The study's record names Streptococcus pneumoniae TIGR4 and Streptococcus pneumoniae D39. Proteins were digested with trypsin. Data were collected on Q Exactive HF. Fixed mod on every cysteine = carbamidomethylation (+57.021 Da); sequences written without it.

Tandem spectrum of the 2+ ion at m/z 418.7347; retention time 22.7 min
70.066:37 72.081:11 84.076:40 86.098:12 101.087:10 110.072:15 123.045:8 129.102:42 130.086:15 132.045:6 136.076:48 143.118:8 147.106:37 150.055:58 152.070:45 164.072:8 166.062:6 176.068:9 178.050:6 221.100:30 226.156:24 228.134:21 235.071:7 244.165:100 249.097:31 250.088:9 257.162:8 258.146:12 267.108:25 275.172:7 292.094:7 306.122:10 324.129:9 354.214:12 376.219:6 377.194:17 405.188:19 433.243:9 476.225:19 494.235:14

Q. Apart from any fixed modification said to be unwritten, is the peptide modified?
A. Modifications to report: none.

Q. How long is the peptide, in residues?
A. 8 residues in total.

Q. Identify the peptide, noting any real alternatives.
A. EHGVAVPK, secure

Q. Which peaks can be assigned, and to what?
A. 244.165 = y2 +PK; 354.214 = y7++; 267.108 = b2 +EH; 324.129 = b3 +G; 494.235 = b5 +VA; 129.102 = y1-H2O; 130.086 = y1-NH3; 226.156 = y2-H2O; 249.097 = b2-H2O; 306.122 = b3-H2O; 405.188 = b4-H2O; 476.225 = b5-H2O; 228.134 = GVA internal; 70.066 = P immonium; 72.081 = V immonium; 110.072 = H immonium